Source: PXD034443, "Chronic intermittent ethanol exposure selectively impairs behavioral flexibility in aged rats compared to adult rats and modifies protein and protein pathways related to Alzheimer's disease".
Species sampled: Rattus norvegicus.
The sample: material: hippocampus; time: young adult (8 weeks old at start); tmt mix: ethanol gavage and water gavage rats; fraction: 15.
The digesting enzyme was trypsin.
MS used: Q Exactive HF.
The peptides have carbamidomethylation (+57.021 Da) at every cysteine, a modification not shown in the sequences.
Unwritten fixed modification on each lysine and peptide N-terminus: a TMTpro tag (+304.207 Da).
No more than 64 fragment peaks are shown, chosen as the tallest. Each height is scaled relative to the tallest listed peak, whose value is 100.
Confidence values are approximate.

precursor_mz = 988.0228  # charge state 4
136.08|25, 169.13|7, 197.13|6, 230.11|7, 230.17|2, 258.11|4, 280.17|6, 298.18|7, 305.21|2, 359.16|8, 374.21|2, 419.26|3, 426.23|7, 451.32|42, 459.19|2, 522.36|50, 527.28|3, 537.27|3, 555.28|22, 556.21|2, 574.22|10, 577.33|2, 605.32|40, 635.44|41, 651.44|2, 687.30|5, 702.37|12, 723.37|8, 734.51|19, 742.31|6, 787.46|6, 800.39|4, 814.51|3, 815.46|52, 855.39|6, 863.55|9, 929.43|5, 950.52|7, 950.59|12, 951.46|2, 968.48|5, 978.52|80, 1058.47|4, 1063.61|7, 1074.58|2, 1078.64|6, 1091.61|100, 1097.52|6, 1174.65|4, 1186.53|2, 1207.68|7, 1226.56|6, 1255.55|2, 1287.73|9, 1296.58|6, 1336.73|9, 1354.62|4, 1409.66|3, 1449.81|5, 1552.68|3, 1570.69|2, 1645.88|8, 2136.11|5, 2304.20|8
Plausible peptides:
- NGEPLYIPVTQEPAPMTEDLLEEQSEVLAK (99%)
Elemental formula: C163[13C]14H284N36[15N]4O58S; Theoretical neutral mass: 3948.0575 Da; Error: +1.2 ppm; Cleavages seen: 19 of 29; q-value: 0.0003; Neutral mass: 3948.062 Da; Order not fixed by the main ion series: G2-E3, P8-V9, T10-E12, P13-A14, P15-L20
Peak annotations:
immonium Y: 136.08
internal PV-CO: 169.13
internal PV: 197.13
internal TQ: 230.11
internal QE: 258.11
internal PVT-H2O: 280.17
internal PVT: 298.18
whole tag: 305.21
internal TQE: 359.16
internal PLY: 374.21
b1: 419.26
internal PVTQ: 426.23
y1: 451.32
internal PMTE: 459.19
y2: 522.36
internal PVTQE: 555.28
internal PMTED: 574.22
a3: 577.33
b3: 605.32
y3: 635.44
internal PMTEDL: 687.30
b4: 702.37
y4: 734.51
a5: 787.46
b5: 815.46
y5: 863.55
a6: 950.52
y6: 950.59
b6: 978.52
a7: 1063.61
b7-NH3: 1074.58
y7: 1078.64
b7: 1091.61
y8: 1207.68
b9: 1287.73
y9: 1336.73
y10: 1449.81
b12: 1645.88
y16: 2136.11
y18: 2304.20